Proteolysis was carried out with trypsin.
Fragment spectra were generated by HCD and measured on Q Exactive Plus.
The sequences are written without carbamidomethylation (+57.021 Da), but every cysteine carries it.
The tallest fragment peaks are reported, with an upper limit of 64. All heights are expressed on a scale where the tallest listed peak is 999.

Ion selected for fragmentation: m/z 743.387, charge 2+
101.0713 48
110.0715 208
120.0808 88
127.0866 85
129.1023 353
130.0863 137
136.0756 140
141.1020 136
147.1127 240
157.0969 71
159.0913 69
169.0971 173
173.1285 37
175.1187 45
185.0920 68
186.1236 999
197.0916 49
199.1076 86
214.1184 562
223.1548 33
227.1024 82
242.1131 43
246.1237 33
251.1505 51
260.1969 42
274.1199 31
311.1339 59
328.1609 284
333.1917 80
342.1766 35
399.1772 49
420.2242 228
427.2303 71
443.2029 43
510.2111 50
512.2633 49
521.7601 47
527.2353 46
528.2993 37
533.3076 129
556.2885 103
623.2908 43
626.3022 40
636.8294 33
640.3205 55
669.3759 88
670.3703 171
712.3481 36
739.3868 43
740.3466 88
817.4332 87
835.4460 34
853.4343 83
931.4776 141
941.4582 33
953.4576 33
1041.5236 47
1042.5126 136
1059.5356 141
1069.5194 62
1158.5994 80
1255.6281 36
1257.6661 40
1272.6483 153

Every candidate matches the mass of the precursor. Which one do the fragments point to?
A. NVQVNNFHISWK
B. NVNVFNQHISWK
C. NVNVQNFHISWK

Final answer: C, NVNVQNFHISWK. A count of matched b and y ions gives 12 for A, 13 for B and 15 for C.

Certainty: confident
Assignments:
  101.0713 imm Q
  110.0715 imm H
  120.0808 imm F
  129.1023 y1-H2O
  130.0863 y1-NH3
  147.1127 y1
  159.0913 imm W
  186.1236 a2
  197.0916 b2-NH3
  214.1184 b2
  223.1548 int HI-CO
  246.1237 int SW-CO
  251.1505 int HI
  274.1199 int SW
  311.1339 b3-NH3
  328.1609 b3
  333.1917 y2
  342.1766 int NVQ
  399.1772 int NFH
  420.2242 y3
  427.2303 b4
  512.2633 int NFHI
  521.7601 y8-NH3(2+)
  527.2353 int QNFH
  533.3076 y4
  636.8294 y10(2+)
  670.3703 y5
  817.4332 y6
  931.4776 y7
  953.4576 b8
  1041.5236 y8-H2O
  1042.5126 y8-NH3
  1059.5356 y8
  1158.5994 y9
  1255.6281 y10-NH3
  1272.6483 y10